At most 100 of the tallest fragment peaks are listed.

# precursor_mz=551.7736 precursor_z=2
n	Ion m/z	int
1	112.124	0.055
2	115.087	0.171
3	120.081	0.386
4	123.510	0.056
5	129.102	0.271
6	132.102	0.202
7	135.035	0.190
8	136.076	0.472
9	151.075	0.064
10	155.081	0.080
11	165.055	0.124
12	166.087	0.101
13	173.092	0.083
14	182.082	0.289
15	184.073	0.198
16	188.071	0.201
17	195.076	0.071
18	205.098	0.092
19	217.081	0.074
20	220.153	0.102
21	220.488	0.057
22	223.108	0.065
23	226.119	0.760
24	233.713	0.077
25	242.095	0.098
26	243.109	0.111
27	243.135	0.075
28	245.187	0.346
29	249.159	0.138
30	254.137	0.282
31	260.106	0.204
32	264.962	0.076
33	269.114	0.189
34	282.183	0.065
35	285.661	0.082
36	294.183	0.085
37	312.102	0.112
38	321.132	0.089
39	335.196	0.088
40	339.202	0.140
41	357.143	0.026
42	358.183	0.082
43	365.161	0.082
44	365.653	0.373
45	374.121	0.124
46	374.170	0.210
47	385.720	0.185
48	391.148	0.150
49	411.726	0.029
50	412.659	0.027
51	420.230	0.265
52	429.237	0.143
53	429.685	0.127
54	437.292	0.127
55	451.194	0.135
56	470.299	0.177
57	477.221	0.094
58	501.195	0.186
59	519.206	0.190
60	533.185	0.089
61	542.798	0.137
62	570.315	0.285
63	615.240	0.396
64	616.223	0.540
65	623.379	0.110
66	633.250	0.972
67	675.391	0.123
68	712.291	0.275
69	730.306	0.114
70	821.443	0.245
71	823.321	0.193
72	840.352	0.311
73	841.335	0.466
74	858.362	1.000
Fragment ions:
| m/z | ion |
|---|---|
| 132.102 | y_1 |
| 242.095 | b_2-H2O |
| 245.187 | y_2 |
| 260.106 | b_2 |
| 339.202 | int. PQI |
| 374.121 | b_3-NH3 |
| 391.148 | b_3 |
| 470.299 | y_4 |
| 501.195 | b_4-H2O |
| 519.206 | b_4 |
| 615.240 | b_5-H2O |
| 616.223 | b_5-NH3 |
| 633.250 | b_5 |
| 712.291 | b_6-H2O |
| 730.306 | b_6 |
| 840.352 | b_7-H2O |
| 841.335 | b_7-NH3 |
| 858.362 | b_7 |
Best match: QMMQNPQIL
Conf.: 99%
Mods: none
Chemical formula: C46H79N13O14S2
Calculated mass: 1101.5311 Da
Share of listed intensity explained: 41%
Protein's organism: Homo sapiens
Order not shown by the fragments: Q1-M2

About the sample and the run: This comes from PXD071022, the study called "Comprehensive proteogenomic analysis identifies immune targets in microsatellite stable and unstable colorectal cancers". Species of origin: Homo sapiens. Recorded for this sample: material: primary tumor tissue (sigmoid colon); clinical group: colon adenocarcinoma; extract: HLA class I peptides (W6/32 immunoprecipitation). Digestion: none; peptides measured without protease treatment. The instrument was Orbitrap Ascend.